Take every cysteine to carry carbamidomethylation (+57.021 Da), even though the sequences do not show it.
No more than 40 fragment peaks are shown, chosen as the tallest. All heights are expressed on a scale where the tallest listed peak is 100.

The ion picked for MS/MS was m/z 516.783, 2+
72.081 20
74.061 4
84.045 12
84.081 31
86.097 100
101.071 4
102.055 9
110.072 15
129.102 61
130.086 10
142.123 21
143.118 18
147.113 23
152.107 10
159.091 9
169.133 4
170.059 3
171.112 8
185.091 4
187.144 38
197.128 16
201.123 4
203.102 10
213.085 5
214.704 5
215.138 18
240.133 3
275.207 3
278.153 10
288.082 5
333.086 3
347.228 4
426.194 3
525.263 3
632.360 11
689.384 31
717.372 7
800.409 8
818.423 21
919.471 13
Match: LTEGPSTTVK
Confidence: almost certain
Runners-up: none
Modifications: none; Share of listed intensity explained: 76%; Bonds covered: 6 of 9; Measured neutral mass: 1031.551 Da; Order not shown by the fragments: P5-T7, T8-V9
Peak identities: imm. V 72.081, imm. T 74.061, imm. E-H2O 84.045, imm. K-NH3 84.081, imm. L/I 86.097, imm. E 102.055, y1-H2O 129.102, y1-NH3 130.086, y1 147.113, internal PS 185.091, a2 187.144, b2-H2O 197.128, internal TV 201.123, internal TT 203.102, b2 215.138, y3 347.228, y6 632.360, y7 689.384, y8-H2O 800.409, y8 818.423, y9 919.471

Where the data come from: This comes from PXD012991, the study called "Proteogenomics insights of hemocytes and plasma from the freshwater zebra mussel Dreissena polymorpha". The specimen is from Dreissena polymorpha. Proteogenomic study of zebra mussel hemolymph combining RNA-seq-derived protein databases with shotgun proteomics to discover immune proteins in hemocytes and plasma. Four hemolymph-derived protein samples were analysed. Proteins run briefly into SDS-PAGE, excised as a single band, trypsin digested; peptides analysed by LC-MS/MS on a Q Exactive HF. Digestion enzyme: trypsin.